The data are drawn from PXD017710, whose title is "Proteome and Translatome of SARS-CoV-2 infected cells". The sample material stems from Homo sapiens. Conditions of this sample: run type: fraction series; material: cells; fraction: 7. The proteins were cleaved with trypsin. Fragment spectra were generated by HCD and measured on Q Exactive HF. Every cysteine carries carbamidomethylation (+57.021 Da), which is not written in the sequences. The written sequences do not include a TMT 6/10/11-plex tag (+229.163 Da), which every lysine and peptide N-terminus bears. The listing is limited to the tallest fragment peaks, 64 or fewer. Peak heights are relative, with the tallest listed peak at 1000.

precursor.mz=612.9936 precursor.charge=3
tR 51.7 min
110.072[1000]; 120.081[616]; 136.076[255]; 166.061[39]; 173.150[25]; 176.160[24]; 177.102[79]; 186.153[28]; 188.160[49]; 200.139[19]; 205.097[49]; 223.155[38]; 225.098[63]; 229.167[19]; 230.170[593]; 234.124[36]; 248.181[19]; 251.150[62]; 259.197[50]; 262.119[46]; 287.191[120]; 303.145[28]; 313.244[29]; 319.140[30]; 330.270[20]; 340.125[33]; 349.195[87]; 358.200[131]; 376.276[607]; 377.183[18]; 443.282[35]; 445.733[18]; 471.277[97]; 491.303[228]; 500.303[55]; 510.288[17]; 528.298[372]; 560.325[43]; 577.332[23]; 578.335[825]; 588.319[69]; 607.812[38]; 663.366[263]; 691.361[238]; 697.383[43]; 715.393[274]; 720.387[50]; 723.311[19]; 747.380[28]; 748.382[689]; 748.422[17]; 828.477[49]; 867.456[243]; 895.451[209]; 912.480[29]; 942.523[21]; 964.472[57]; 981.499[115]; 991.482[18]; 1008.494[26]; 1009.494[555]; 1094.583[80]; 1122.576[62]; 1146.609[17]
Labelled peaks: imm. H 110.072; imm. F 120.081; imm. Y 136.076; int GF-CO 177.102; int GF 205.097; int LH-CO 223.155; int HS 225.098; whole tag 230.170; int FN-CO 234.124; int LH 251.150; a1+ 259.197; int FN 262.119; b1+ 287.191; int GFN 319.140; int HSD 340.125; y4-H2O++ 349.195; y4++ 358.200; y1+ 376.276; a3+ 443.282; b3+ 471.277; y2+ 491.303; a4+ 500.303; b4-H2O+ 510.288; b4+ 528.298; y3-H2O+ 560.325; y3+ 578.335; a5+ 663.366; b5+ 691.361; y4-H2O+ 697.383; y4+ 715.393; a6+ 720.387; b6+ 748.382; y5+ 828.477; a7+ 867.456; b7+ 895.451; y6+ 942.523; a8+ 981.499; b8-H2O+ 991.482; b8+ 1009.494; a9+ 1094.583; b9+ 1122.576; y8+ 1146.609
Proposed sequence: GPSGYGFNLHSDK
Estimated probability: 0.99
Not ruled out: none
Formula: C77[13C]8H127N19[15N]2O24
Explained intensity: 93%
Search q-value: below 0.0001
Taxon: Homo sapiens
Neutral mass: 1835.959 Da
Stretches of unproven order: P2-S3